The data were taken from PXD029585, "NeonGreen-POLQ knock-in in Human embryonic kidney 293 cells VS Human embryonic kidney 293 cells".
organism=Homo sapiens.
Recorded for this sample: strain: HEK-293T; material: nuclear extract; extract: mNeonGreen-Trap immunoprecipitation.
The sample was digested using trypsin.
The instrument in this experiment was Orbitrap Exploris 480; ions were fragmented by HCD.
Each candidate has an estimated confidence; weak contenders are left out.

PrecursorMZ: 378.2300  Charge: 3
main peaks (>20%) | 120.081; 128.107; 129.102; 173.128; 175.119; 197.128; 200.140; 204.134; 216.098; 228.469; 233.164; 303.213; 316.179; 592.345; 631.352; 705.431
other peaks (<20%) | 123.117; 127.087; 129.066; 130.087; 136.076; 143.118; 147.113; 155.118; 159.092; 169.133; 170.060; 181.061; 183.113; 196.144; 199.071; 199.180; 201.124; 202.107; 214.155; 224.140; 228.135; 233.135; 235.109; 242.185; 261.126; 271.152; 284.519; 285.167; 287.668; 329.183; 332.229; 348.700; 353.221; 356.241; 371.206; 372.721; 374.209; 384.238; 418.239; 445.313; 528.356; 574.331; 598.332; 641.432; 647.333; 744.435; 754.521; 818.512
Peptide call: VTNLLM[Oxidation]LKGK
Match probability: 0.70
Other contenders: VTNILM[Oxidation]LKGK, 0.30
These differ only by I and L, which have the same mass.
Measured neutral mass: 1131.668 Da
Assigned peaks, assuming the first: [(147.113, "y1"), (204.134, "y2"), (332.229, "y3"), (445.313, "y4"), (592.345, "y5"), (705.431, "y6"), (353.221, "y6^2"), (818.512, "y7"), (201.124, "b2"), (129.102, "y1-H2O"), (130.087, "y1-NH3"), (641.432, "y6-CH4SO"), (754.521, "y7-CH4SO"), (183.113, "b2-H2O"), (173.128, "a2")]